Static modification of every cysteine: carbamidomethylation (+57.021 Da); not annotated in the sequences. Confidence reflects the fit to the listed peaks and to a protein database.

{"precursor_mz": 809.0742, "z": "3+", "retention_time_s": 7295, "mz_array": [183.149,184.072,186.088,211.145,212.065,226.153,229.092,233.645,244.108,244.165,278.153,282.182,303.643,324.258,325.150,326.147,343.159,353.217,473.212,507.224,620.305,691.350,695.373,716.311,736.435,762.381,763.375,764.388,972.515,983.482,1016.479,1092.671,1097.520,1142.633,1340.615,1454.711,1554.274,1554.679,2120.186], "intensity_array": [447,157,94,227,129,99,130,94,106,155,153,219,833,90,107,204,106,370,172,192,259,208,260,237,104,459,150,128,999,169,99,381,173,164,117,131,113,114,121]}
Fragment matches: 278.153 -> y2; 507.224 -> y4; 620.305 -> y5; 691.350 -> y6; 762.381 -> y7; 972.515 -> y9; 1142.633 -> y11; 326.147 -> b3; 473.212 -> b4; 716.311 -> b6; 983.482 -> b9; 1097.520 -> b10; 1340.615 -> b12; 183.149 -> LP-CO internal; 186.088 -> AN internal; 211.145 -> LP internal; 244.108 -> WG internal; 282.182 -> PIA internal; 343.159 -> IND internal; 353.217 -> PIAA internal
Candidates:
#1 STHFWGPVANWGLPIAAINDMK | near certain, 99%
Modifications: none
Chemical formula: C113H165N29O29S
Monoisotopic mass: 2424.2049 Da
Precursor error: -1.7 ppm
Explained intensity: 60%
Backbone bonds with an ion: 13 of 21
From protein: Mitochondrial pyruvate carrier 1 (MPC1, Q9Y5U8)
Species: Homo sapiens
Termini: one end was not made by the enzyme
Order not shown by the fragments: S1-H3, W5-G6, P7-A9, P14-I15, N19-D20, M21-K22

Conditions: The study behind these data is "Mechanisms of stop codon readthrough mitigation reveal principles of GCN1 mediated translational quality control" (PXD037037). The study covers Caenorhabditis elegans and Homo sapiens. Cleaved with trypsin. The spectra come from Q Exactive HF, and fragmentation was by HCD.